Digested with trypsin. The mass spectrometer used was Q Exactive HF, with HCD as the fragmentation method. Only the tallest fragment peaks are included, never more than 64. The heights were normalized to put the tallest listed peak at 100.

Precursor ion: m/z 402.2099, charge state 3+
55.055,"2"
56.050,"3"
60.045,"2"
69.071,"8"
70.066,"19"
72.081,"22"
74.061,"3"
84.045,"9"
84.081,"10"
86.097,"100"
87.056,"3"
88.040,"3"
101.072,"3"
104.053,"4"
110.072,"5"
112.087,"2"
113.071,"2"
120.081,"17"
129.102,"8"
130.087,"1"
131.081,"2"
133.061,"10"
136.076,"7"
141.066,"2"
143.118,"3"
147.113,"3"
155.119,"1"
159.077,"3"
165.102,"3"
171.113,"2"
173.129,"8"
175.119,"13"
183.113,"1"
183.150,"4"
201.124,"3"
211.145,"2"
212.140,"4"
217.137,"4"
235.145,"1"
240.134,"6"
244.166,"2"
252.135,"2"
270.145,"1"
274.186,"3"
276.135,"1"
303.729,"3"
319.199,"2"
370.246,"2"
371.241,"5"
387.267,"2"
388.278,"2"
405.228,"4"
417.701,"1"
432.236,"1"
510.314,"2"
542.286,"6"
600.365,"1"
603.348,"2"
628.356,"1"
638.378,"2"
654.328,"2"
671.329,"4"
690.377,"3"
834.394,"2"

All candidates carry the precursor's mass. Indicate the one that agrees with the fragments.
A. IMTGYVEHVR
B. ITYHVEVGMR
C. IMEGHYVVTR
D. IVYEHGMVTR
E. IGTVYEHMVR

E, i.e. IGTVYEHMVR.

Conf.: 99%
Fragment annotation: 175.119 y1 | 274.186 y2 | 405.228 y3 | 542.286 y4 | 671.329 y5 | 834.394 y6 | 417.701 y6(2+) | 171.113 b2 | 143.118 a2 | 244.166 a3 | 131.081 int(GT-CO) | 141.066 int(GT-H2O) | 159.077 int(GT) | 173.129 int(TV-CO) | 183.113 int(TV-H2O) | 201.124 int(TV) | 72.081 immonium V | 74.061 immonium T | 84.045 immonium E-H2O | 86.097 immonium L/I | 104.053 immonium M | 110.072 immonium H | 112.087 immonium R-NH3 | 136.076 immonium Y